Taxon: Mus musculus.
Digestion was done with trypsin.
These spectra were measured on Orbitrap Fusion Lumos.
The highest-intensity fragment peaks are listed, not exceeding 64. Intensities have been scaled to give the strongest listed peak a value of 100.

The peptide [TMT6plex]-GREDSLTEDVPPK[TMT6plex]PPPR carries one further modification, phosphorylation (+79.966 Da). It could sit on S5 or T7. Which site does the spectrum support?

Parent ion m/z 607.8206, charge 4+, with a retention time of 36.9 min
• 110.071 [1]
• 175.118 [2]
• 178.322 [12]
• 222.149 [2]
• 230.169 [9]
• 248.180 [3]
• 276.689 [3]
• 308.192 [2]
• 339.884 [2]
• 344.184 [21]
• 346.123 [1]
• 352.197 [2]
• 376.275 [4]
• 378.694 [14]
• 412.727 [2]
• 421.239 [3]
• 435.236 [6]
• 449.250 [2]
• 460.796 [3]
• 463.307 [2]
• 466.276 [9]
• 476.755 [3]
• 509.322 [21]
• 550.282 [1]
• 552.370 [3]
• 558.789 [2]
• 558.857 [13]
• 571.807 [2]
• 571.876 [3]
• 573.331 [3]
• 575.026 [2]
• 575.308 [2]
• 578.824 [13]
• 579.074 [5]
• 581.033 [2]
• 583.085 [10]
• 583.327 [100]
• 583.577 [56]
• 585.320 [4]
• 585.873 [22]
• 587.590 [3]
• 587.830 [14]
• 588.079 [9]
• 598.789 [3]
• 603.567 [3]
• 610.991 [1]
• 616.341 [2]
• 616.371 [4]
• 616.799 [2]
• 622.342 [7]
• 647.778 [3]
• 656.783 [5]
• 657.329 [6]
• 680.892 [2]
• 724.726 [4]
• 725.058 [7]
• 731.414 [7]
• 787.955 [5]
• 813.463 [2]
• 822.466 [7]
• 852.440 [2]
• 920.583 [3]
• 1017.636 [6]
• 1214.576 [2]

It sits on S5: [TMT6plex]-GREDS[Phospho]LTEDVPPK[TMT6plex]PPPR. y11^2 at 731.414 and y12^2 at 787.955 will fit S5 but will not fit T7.

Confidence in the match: confident, 99%
Fragment ions: y1 = 175.12, b2^2 = 222.15, intact tag = 230.17, y7^3 = 339.88, b4^2 = 344.18, internal TED = 346.12, y3-NH3 = 352.20, b5-H3PO4^2 = 378.69, b6-H3PO4^2 = 435.24, y4-NH3 = 449.25, y6^2 = 460.80, y4 = 466.28, y7^2 = 509.32, b8-H3PO4^2 = 550.28, internal PPK[TMT6plex] = 552.37, y8^2 = 558.86, parent-H3PO4^4 = 583.33, parent-H3PO4^4 isotope = 583.58, parent-NH3^4 = 603.57, y9^2 = 616.37, b9-H2O^2 = 647.78, b9^2 = 656.78, b10-H3PO4^2 = 657.33, y10^2 = 680.89, y11^2 = 731.41, y12^2 = 787.96, y13-H3PO4^2 = 822.47, y6 = 920.58, y7 = 1017.64, b9-H3PO4 = 1214.58